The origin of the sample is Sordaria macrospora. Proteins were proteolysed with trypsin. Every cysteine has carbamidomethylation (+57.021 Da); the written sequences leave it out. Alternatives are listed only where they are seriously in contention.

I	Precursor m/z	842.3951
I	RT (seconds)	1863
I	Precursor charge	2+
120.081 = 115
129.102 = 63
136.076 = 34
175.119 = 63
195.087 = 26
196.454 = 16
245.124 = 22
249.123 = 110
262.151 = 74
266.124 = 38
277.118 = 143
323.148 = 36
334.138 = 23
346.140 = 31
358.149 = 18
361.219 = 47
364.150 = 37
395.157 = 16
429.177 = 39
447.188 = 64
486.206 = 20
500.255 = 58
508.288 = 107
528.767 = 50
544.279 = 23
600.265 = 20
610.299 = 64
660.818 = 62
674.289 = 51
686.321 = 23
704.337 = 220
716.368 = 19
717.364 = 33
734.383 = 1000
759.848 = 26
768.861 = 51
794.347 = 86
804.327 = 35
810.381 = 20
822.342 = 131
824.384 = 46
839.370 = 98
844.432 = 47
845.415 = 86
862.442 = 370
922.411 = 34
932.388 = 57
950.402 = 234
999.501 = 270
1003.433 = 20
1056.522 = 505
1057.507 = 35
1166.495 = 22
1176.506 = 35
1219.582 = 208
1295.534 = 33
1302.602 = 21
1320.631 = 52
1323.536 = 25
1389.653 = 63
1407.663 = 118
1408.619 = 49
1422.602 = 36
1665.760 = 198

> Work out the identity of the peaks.
120.081,immonium F
136.076,immonium Y
175.119,y1
195.087,int GH
245.124,y2-NH3
249.123,a2
262.151,y2
266.124,int HQ
277.118,b2
323.148,int GHQ
346.140,b3-H2O
358.149,int YGH
361.219,y3
364.150,b3
447.188,b4-H2O
486.206,int YGHQ
500.255,y8++
508.288,y4
528.767,y9++
610.299,y10++
660.818,y11++
704.337,y12++
716.368,y6-H2O
734.383,y6
759.848,y13-H2O++
768.861,y13++
794.347,a7
804.327,b7-H2O
822.342,b7
844.432,y7-H2O
845.415,y7-NH3
862.442,y7
922.411,a8
932.388,b8-H2O
950.402,b8
999.501,y8
1056.522,y9
1176.506,b10
1219.582,y10
1320.631,y11
1389.653,y12-H2O
1407.663,y12

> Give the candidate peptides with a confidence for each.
{"FESTYGHQPEFVSR": "99%"}